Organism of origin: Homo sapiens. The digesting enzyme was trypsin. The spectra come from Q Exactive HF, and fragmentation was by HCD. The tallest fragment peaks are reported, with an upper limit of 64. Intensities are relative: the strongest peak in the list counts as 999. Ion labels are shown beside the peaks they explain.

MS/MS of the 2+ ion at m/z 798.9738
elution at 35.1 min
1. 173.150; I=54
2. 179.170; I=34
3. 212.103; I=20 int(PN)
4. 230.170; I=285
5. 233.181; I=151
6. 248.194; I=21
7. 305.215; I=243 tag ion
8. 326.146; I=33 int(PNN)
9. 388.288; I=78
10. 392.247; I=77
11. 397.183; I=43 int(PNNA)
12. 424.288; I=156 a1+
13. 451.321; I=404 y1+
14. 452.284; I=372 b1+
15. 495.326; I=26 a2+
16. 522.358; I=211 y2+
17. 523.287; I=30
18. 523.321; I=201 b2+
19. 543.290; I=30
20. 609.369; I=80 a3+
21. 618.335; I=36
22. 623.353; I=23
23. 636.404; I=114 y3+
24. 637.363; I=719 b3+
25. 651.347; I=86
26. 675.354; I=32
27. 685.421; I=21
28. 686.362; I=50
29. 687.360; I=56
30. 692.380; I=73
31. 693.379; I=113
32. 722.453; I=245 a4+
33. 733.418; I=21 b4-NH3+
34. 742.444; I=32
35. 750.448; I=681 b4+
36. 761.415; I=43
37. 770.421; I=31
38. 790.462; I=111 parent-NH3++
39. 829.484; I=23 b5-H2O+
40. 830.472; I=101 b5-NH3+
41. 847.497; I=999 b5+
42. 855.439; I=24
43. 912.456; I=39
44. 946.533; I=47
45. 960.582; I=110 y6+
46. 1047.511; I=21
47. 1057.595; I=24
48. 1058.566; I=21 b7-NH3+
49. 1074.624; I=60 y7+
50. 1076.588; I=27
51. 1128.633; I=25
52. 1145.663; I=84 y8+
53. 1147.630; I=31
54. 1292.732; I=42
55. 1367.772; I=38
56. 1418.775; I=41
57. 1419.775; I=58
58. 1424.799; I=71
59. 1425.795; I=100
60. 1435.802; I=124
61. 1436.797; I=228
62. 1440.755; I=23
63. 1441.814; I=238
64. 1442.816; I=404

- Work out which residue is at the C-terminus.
  Lysine [K].

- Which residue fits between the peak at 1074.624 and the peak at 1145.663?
  For a gap of 71.039, the match is alanine (A), with residue mass 71.037.

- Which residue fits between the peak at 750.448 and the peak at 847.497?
  The residue mass of proline (P) is 97.053, which matches the gap of 97.049.

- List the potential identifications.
  1) [+304.2071]-FANLPNNAK[+304.2071] (very strong)

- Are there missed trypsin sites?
  There are none.

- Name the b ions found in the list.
  b1, b2, b3, b4 and b5.

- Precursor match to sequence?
  Error +3.1 ppm vs. calculated m/z 798.9713.

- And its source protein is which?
  Tether containing UBX domain for GLUT4 (ASPSCR1, Q9BZE9), residues 67 to 75.